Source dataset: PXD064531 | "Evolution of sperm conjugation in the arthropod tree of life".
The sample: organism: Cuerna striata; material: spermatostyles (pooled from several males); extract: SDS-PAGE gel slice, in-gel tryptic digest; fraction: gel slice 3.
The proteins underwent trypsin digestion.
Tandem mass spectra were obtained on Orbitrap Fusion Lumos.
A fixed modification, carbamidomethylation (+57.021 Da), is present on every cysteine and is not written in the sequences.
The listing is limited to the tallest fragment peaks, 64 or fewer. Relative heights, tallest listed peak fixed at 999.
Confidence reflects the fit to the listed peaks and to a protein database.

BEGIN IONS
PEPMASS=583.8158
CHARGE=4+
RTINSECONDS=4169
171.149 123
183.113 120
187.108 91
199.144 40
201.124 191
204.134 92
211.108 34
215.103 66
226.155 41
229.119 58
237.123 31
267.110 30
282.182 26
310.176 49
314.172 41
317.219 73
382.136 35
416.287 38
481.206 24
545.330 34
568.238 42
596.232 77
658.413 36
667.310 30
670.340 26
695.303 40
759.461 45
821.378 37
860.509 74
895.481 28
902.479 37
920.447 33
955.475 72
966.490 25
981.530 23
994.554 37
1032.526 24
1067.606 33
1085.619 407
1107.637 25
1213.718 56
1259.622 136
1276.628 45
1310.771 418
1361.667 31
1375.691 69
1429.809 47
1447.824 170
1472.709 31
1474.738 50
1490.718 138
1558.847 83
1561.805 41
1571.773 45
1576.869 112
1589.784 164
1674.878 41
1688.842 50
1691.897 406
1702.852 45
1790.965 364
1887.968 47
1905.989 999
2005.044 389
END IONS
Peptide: EVVVDVDEHPKPQTTLEVLGK [0.99]
Modified residues: none | Chemical formula: C103H170N26O35 | Monoisotopic mass: 2331.2322 Da | Precursor error: +0.8 ppm | Explained intensity: 76% | Backbone bonds with an ion: 17 of 20 | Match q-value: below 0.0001 | Residues the ladder does not order: E1-V2, P12-Q13, G20-K21
Marked peaks: 204.134 y2 +GK | 317.219 y3 +L | 416.287 y4 +V | 545.330 y5 +E | 658.413 y6 +L | 759.461 y7 +T | 860.509 y8 +T | 1085.619 y10 +PQ | 1213.718 y11 +K | 1310.771 y12 +P | 1447.824 y13 +H | 1576.869 y14 +E | 1691.897 y15 +D | 1790.965 y16 +V | 1905.989 y17 +D | 2005.044 y18 +V | 229.119 b2 +EV | 187.108 y2-NH3 | 1067.606 y10-H2O | 1429.809 y13-H2O | 1558.847 y14-H2O | 1674.878 y15-NH3 | 1887.968 y17-H2O | 211.108 b2-H2O | 310.176 b3-H2O | 201.124 a2 | 171.149 internal-VV-CO | 199.144 internal-VV | 215.103 internal-VD | 226.155 internal-PK | 267.110 internal-EH | 314.172 internal-VVD | 382.136 internal-DEH | 481.206 internal-VDEH | 670.340 internal-PQTTLE